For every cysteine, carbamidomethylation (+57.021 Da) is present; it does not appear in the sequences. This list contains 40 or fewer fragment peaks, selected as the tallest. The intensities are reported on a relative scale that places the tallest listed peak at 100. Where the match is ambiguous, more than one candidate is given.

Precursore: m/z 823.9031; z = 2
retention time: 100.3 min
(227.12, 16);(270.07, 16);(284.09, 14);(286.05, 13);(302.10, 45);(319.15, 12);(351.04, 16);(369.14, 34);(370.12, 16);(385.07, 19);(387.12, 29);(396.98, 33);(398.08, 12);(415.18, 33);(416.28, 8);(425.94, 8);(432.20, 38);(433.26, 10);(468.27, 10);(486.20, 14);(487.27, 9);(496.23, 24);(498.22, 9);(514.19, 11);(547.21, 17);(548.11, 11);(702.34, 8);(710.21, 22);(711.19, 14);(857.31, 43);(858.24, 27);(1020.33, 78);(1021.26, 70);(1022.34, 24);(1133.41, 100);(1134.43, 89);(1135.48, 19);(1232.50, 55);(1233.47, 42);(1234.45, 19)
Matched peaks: b2-H2O = 227.12, b3-H2O = 284.09, b3 = 302.10, y3 = 319.15, a4 = 387.12, b4 = 415.18, b4 iso1 = 416.28, y4 = 432.20, y4 iso1 = 433.26, a5 = 486.20, b5-H2O = 496.23, b5 = 514.19, y5 = 547.21, y12²⁺ = 702.34, y6 = 710.21, y7 = 857.31, y7 iso1 = 858.24, y8 = 1020.33, y9 = 1133.41, y9 iso1 = 1134.43, y10 = 1232.50, y10 iso1 = 1233.47
Possible sequences: {"EDGLVLYFYDLGDK": "99%"}
Modifications: none
Chemical formula: C77H111N15O25
Calculated monoisotopic mass: 1645.7876 Da
Error: +2.5 ppm
Protein match: DUF4153 domain-containing protein (HMPREF0389_01464, D6GTM6)

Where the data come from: Species of origin: Filifactor alocis. The sample: material: cells; medium: fastidious anaerobe agar; time: 3 days; extract: tryptic digest (PreOmics iST). Cleavage enzyme: trypsin. Fragmentation by HCD; spectra measured on Orbitrap Fusion. Fragment tolerance: 0.5 m/z.